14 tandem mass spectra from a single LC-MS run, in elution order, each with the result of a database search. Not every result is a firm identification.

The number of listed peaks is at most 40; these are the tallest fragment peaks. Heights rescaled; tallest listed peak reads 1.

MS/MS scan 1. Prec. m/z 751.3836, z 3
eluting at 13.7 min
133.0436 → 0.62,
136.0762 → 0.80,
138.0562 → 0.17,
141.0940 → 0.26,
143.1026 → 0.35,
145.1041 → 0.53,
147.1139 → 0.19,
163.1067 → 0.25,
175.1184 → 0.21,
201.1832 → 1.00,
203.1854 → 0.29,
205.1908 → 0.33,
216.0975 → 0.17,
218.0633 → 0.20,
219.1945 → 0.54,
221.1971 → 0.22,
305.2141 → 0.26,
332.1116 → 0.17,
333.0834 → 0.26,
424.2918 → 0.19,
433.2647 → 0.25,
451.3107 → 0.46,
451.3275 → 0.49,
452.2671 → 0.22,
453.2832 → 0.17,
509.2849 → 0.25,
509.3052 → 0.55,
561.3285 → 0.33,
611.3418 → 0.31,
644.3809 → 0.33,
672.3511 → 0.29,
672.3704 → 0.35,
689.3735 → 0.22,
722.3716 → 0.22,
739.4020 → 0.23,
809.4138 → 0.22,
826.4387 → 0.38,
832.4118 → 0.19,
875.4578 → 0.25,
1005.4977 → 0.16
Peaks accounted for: 175.1184 y1, 305.2141 tag ion, 433.2647 b1, 561.3285 b2, 672.3704 b3-NH3
Proposed sequence: (itraq8)-QQQQTTDDQLQTMVQR, probability 0.60; else (itraq8)-FGGPRLC(cam)RETMEGPNAR, probability 0.15
The evidence is split between these peptides.
Observed mass: 2251.129 Da

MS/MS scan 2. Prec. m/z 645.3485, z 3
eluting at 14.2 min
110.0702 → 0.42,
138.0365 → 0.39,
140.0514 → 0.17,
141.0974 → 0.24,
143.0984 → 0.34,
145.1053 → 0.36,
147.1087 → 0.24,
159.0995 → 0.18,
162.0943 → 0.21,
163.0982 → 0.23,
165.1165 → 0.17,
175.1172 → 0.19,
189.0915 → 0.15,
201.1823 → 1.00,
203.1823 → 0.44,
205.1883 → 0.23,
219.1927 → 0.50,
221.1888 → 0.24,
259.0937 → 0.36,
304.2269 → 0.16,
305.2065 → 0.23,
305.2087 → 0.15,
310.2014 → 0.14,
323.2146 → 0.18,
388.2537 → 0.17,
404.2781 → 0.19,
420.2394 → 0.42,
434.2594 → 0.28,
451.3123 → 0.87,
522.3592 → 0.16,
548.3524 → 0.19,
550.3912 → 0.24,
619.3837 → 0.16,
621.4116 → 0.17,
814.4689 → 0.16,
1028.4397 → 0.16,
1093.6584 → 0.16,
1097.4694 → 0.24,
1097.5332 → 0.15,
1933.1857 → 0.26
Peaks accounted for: 451.3123 y1, 550.3912 y2, 621.4116 y3, 1028.4397 b7, 1097.4694 b8-H2O
Proposed sequence: (itraq8)-TSDSSMDSVVAVK(itraq8), probability 0.90
Modified residues: an iTRAQ 8-plex tag on the N-terminus and an iTRAQ 8-plex tag on K13 | Formula: C67[13C]14H140N20[15N]2O29S | Theoretical neutral mass: 1933.0288 Da | Intensity explained: 15% | Observed mass: 1933.024 Da

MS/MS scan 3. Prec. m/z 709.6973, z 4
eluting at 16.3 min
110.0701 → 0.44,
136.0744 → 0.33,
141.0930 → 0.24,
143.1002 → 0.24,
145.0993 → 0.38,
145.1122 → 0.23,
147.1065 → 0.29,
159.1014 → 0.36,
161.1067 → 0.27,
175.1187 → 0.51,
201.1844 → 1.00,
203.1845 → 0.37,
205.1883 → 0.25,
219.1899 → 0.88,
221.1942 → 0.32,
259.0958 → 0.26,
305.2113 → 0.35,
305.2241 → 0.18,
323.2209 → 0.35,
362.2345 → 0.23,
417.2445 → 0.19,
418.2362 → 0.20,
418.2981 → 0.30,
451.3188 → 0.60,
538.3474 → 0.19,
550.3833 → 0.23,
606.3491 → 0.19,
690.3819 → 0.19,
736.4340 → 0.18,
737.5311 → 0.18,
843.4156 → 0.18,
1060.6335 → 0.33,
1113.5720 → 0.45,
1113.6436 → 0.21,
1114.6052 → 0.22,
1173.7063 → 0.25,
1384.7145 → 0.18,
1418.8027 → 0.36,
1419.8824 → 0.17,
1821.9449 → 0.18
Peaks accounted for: 110.0701 imm H, 305.2113 tag ion, 451.3188 y1, 550.3833 y2, 736.4340 b8++, 1060.6335 b4, 1173.7063 b5
Proposed sequence: (itraq8)-K(itraq8)AHDLGLQVK(itraq8)PWVK(itraq8), probability 0.85
Modified residues: an iTRAQ 8-plex tag on the N-terminus, an iTRAQ 8-plex tag on K1, an iTRAQ 8-plex tag on K10 and an iTRAQ 8-plex tag on K14 | Formula: C104[13C]28H219N33[15N]4O30 | Theoretical neutral mass: 2834.7569 Da | Intensity explained: 19% | Observed mass: 2834.760 Da

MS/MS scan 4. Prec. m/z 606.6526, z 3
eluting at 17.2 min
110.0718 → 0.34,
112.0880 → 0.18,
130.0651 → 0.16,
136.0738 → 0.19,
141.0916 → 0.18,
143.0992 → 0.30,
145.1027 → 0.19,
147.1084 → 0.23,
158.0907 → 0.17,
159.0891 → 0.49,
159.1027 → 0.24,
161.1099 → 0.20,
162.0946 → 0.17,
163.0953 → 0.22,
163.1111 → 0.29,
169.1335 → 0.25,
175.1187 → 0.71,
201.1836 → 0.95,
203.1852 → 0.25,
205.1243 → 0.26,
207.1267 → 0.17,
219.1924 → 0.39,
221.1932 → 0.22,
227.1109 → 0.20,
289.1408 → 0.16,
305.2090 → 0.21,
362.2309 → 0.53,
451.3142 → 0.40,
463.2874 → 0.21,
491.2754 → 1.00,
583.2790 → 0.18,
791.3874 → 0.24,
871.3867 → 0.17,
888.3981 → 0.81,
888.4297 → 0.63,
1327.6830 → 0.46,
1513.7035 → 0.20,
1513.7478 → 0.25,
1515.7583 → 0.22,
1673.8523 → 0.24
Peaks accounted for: 112.0880 imm R-NH3, 158.0907 y1-NH3, 159.0891 imm W, 175.1187 y1, 362.2309 b1, 463.2874 a2, 491.2754 b2, 871.3867 y7-NH3, 888.4297 y7, 1327.6830 y11
Proposed sequence: (itraq8)-GEPVSRPPAWMMR, probability 0.90
Modified residues: an iTRAQ 8-plex tag on the N-terminus | Formula: C73[13C]7H128N23[15N]O20S2 | Theoretical neutral mass: 1816.9383 Da | Intensity explained: 35% | Observed mass: 1816.936 Da

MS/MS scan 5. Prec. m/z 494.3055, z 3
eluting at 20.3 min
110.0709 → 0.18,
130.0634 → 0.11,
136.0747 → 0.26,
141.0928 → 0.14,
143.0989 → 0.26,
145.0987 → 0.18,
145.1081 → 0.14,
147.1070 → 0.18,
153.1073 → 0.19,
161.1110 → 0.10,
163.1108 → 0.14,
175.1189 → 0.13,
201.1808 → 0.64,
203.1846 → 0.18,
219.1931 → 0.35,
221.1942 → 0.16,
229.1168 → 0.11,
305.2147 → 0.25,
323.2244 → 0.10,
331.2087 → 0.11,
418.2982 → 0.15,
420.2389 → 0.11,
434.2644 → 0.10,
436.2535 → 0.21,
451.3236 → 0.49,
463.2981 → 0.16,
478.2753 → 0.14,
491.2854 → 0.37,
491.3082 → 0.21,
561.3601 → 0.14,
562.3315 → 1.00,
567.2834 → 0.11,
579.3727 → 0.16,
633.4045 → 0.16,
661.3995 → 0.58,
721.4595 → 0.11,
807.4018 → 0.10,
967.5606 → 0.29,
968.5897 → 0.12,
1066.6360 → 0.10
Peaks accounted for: 305.2147 tag ion, 451.3236 y1, 463.2981 a1, 491.2854 b1, 562.3315 b2, 579.3727 y2, 633.4045 a3, 661.3995 b3, 721.4595 y4
Proposed sequence: (itraq8)-WAVVAAQK(itraq8), probability 0.99
Modified residues: an iTRAQ 8-plex tag on the N-terminus and an iTRAQ 8-plex tag on K8 | Formula: C55[13C]14H113N17[15N]2O16 | Theoretical neutral mass: 1479.9023 Da | Intensity explained: 38% | Observed mass: 1479.895 Da

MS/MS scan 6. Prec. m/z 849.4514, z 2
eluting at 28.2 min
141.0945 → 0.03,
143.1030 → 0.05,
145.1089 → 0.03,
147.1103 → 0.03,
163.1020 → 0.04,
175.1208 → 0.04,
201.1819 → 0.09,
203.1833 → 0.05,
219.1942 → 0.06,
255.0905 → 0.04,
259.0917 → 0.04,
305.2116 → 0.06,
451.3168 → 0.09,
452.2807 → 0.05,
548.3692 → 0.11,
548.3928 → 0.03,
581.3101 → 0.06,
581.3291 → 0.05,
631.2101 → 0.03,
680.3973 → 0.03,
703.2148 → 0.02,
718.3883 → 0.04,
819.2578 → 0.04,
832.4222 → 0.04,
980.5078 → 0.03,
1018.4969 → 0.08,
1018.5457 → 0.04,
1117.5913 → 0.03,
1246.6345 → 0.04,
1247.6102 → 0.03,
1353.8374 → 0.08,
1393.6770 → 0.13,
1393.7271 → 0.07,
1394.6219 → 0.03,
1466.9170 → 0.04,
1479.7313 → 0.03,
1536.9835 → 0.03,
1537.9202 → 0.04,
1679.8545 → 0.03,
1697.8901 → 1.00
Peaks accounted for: 175.1208 y1, 452.2807 b1, 581.3291 b2, 680.3973 b3, 718.3883 y6, 832.4222 y7, 980.5078 b5, 1018.4969 y8, 1117.5913 y9, 1246.6345 y10
Proposed sequence: (itraq8)-FEVWNSSQLQR, probability 0.90
Modified residues: an iTRAQ 8-plex tag on the N-terminus | Formula: C69[13C]7H116N21[15N]O22 | Theoretical neutral mass: 1696.8840 Da | Intensity explained: 15% | Observed mass: 1696.888 Da

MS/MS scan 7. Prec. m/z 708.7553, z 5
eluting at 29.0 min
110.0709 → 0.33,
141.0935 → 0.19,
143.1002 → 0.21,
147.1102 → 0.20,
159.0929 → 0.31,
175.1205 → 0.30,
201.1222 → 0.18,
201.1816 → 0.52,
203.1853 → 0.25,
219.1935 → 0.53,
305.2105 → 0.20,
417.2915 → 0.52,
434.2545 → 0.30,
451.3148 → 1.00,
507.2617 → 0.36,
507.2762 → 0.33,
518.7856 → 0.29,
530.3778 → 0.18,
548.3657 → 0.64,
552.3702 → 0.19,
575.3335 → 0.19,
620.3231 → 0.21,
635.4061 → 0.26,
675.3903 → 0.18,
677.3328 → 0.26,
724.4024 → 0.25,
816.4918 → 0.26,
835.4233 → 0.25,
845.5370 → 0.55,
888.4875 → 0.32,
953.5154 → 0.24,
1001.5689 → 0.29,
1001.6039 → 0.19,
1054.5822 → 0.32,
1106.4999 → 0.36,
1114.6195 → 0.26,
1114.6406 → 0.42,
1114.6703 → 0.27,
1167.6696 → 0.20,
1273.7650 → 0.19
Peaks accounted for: 110.0709 imm H, 159.0929 imm W, 305.2105 tag ion, 434.2545 b1, 451.3148 y1, 552.3702 y2, 620.3231 b3, 677.3328 b4, 724.4024 y4, 1106.4999 b7
Proposed sequence: (itraq8)-EGEGWENPEAGDEVQVHYTGTLLDGTK(itraq8), probability 0.90
Modified residues: an iTRAQ 8-plex tag on the N-terminus and an iTRAQ 8-plex tag on K27 | Formula: C140[13C]14H235N39[15N]2O54 | Theoretical neutral mass: 3538.7313 Da | Intensity explained: 27% | Observed mass: 3538.740 Da

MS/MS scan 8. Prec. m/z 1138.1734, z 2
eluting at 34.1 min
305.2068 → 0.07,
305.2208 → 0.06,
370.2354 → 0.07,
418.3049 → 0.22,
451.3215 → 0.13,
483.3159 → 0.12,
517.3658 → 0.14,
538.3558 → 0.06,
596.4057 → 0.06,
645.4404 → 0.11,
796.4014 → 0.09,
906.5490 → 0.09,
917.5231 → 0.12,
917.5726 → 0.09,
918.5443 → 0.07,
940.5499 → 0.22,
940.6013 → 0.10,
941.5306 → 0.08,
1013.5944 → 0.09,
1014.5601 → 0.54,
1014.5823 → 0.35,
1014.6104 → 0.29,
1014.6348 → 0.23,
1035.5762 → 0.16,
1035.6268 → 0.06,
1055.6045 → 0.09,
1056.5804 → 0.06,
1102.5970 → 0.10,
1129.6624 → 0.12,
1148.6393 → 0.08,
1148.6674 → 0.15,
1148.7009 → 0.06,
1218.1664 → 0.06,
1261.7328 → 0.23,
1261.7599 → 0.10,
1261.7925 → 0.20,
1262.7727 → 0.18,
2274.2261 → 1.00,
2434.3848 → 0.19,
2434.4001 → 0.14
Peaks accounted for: 418.3049 b1, 451.3215 y1, 517.3658 b2, 538.3558 y2, 906.5490 b5, 917.5231 y6, 1014.5823 y7, 1035.5762 b6, 1129.6624 p-NH3++, 1148.6674 b7, 1261.7328 b8
Proposed sequence: (itraq8)-LVQNFELLPPPGQSK(itraq8), probability 0.99
Modified residues: an iTRAQ 8-plex tag on the N-terminus and an iTRAQ 8-plex tag on K15 | Formula: C91[13C]14H171N25[15N]2O28 | Theoretical neutral mass: 2274.3197 Da | Intensity explained: 28% | Observed mass: 2274.332 Da

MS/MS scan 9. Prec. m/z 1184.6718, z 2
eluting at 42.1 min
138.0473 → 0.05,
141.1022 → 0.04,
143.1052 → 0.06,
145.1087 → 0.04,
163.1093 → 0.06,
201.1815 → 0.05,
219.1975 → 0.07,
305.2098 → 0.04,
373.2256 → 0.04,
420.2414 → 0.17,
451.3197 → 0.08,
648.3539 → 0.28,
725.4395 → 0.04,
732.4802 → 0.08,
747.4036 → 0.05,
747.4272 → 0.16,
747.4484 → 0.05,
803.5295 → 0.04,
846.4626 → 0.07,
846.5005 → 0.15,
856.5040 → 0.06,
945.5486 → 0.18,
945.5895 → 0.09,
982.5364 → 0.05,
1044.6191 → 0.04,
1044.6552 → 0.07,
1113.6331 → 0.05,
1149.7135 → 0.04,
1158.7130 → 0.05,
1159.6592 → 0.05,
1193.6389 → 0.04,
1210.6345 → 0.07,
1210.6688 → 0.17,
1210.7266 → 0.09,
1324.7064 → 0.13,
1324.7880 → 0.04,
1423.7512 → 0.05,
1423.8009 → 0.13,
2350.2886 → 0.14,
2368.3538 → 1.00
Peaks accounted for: 420.2414 b1, 648.3539 b3, 725.4395 y7, 747.4272 b4, 846.5005 b5, 945.5486 b6, 1044.6191 b7, 1193.6389 y12-NH3, 1210.6688 y12, 1324.7064 y13, 1423.7512 y14
Proposed sequence: (itraq8)-DLDVVVVNPGTVMGPVISPR, probability 0.90
Modified residues: an iTRAQ 8-plex tag on the N-terminus | Formula: C98[13C]7H178N27[15N]O31S | Theoretical neutral mass: 2367.3139 Da | Intensity explained: 34% | Observed mass: 2367.329 Da

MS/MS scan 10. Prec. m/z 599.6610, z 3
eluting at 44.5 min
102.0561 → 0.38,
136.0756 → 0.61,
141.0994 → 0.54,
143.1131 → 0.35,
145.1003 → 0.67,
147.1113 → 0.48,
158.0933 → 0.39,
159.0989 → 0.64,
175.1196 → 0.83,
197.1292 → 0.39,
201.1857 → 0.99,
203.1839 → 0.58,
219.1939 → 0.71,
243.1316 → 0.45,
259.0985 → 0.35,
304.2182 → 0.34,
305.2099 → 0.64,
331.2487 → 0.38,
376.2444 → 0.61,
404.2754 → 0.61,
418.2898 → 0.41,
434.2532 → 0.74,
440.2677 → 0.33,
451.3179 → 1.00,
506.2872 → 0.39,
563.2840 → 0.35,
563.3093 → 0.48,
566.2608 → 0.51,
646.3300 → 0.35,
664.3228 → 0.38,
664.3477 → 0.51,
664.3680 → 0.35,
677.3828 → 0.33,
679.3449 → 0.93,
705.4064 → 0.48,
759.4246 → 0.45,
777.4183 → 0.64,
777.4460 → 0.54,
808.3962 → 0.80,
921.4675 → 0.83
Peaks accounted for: 102.0561 imm E, 158.0933 y1-NH3, 175.1196 y1, 434.2532 b1, 566.2608 y4, 646.3300 b3-H2O, 664.3477 b3, 679.3449 y5, 759.4246 b4-H2O, 777.4183 b4, 808.3962 y6, 921.4675 y7
Proposed sequence: (itraq8)-EETLVLEIEFDR, probability 0.99
Modified residues: an iTRAQ 8-plex tag on the N-terminus | Formula: C73[13C]7H129N18[15N]O27 | Theoretical neutral mass: 1795.9510 Da | Intensity explained: 34% | Observed mass: 1795.961 Da

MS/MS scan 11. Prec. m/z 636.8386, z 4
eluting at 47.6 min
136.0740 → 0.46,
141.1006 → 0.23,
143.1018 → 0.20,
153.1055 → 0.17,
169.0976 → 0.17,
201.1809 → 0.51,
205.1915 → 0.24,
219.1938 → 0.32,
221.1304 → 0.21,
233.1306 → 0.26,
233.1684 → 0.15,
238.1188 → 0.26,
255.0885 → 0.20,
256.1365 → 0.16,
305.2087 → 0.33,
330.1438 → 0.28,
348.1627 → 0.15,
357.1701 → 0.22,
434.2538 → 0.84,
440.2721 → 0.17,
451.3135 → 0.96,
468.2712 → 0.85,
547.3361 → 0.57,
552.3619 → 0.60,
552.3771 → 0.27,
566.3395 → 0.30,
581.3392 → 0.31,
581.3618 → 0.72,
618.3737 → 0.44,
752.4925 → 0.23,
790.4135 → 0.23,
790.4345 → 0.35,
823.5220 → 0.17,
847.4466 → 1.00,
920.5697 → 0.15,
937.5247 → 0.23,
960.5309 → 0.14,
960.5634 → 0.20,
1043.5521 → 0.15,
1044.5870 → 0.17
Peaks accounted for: 136.0740 imm Y, 305.2087 tag ion, 440.2721 a1, 451.3135 y1, 468.2712 b1, 566.3395 y2
Proposed sequence: (itraq8)-YIPMQPYSYVFDGLDK(itraq8), probability 0.90
Modified residues: an iTRAQ 8-plex tag on the N-terminus and an iTRAQ 8-plex tag on K16 | Formula: C106[13C]14H178N24[15N]2O32S | Theoretical neutral mass: 2543.3232 Da | Intensity explained: 23% | Observed mass: 2543.325 Da

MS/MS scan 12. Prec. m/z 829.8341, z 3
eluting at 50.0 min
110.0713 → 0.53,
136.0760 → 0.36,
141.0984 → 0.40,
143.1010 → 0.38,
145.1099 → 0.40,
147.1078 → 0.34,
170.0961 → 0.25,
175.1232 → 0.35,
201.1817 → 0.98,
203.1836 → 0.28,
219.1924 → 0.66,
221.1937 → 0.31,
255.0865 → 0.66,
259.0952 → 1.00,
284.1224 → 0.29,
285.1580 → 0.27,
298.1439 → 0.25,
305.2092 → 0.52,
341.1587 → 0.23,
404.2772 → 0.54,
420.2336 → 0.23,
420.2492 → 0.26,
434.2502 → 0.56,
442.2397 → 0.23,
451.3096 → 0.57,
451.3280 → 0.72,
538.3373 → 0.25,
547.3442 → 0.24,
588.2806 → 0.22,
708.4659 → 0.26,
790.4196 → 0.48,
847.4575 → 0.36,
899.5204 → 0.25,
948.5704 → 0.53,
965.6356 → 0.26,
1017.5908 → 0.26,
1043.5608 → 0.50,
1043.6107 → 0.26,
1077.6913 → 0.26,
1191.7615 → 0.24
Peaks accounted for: 420.2336 b1, 451.3096 y1, 965.6356 b3
Proposed sequence: (itraq8)-DK(itraq8)LILPFMELDIK(itraq8), probability 0.45; else (itraq8)-TQLK(itraq8)QSRNSQVGTK(itraq8), probability 0.20
The evidence is split between these peptides.
Observed mass: 2486.480 Da

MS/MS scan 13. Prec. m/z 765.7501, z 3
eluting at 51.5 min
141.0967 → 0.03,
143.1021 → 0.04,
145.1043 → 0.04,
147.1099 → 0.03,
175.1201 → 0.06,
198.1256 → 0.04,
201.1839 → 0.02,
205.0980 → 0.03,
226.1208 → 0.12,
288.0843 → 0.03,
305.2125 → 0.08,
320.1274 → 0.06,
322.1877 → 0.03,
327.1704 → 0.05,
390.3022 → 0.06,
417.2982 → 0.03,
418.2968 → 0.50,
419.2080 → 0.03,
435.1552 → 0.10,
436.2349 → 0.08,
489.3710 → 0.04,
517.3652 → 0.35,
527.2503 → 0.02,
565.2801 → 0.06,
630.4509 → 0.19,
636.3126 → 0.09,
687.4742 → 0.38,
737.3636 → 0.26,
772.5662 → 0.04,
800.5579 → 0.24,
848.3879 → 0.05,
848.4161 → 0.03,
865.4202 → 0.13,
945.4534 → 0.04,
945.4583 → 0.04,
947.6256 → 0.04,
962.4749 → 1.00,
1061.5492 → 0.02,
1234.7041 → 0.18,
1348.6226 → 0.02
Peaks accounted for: 175.1201 y1, 198.1256 internal PQ-CO, 205.0980 internal FG, 226.1208 internal PQ, 288.0843 internal GDD, 305.2125 tag ion, 320.1274 internal FGD, 322.1877 y2, 327.1704 internal PQT, 390.3022 a1, 418.2968 b1, 419.2080 y3-NH3, 435.1552 internal FGDD, 436.2349 y3, 489.3710 a2, 517.3652 b2, 527.2503 internal PQTAE, 565.2801 y4, 630.4509 b3, 636.3126 y5, 687.4742 b4, 737.3636 y6, 772.5662 a5, 800.5579 b5, 848.3879 y7-NH3, 865.4202 y7, 945.4534 y8-NH3, 947.6256 b6, 962.4749 y8, 1061.5492 y9, 1234.7041 b9, 1348.6226 y12
Proposed sequence: (itraq8)-IVIGLFGDDVPQTAENFR, probability 0.99
Modified residues: an iTRAQ 8-plex tag on the N-terminus | Formula: C97[13C]7H163N26[15N]O31 | Theoretical neutral mass: 2294.2214 Da | Intensity explained: 95% | Observed mass: 2294.228 Da

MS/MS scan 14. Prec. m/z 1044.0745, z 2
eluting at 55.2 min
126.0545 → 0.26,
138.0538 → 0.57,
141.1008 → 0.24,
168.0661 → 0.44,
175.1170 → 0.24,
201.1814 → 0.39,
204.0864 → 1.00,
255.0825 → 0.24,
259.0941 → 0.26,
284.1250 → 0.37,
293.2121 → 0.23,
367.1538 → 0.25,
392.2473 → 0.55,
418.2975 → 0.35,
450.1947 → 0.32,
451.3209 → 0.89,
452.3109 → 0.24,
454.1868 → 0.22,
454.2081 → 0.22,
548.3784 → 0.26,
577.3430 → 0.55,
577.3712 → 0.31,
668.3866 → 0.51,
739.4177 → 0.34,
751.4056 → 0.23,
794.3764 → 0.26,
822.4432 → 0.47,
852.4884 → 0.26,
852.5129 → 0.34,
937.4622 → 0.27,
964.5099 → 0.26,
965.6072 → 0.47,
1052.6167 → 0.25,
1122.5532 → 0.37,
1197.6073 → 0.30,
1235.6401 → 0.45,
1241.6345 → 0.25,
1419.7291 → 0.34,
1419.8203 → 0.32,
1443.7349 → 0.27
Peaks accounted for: 175.1170 y1, 392.2473 b1, 577.3430 y5, 668.3866 b3, 739.4177 b4, 852.5129 b5, 965.6072 b6, 1052.6167 b7, 1122.5532 y10, 1235.6401 y11, 1419.7291 y13
Proposed sequence: (itraq8)-SLYALISVDEDAAFLR, probability 0.99
Modified residues: an iTRAQ 8-plex tag on the N-terminus | Formula: C88[13C]7H151N22[15N]O29 | Theoretical neutral mass: 2086.1253 Da | Intensity explained: 31% | Observed mass: 2086.134 Da

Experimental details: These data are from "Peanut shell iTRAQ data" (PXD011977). The specimen is from Arachis hypogaea. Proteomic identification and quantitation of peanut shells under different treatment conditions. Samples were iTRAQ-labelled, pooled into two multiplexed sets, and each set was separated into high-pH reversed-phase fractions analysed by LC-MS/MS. iTRAQ-labelled peptides pooled, fractionated by high-pH (pH 9.8) reversed-phase HPLC on a Prominence system, fractions analysed on a TripleTOF 5600. Experimental condition: run type: fraction series; material: shell; extract: high-pH reversed-phase peptide fraction; itraq channels: mixed treatment conditions. Digest: trypsin. Instrument | TripleTOF 5600.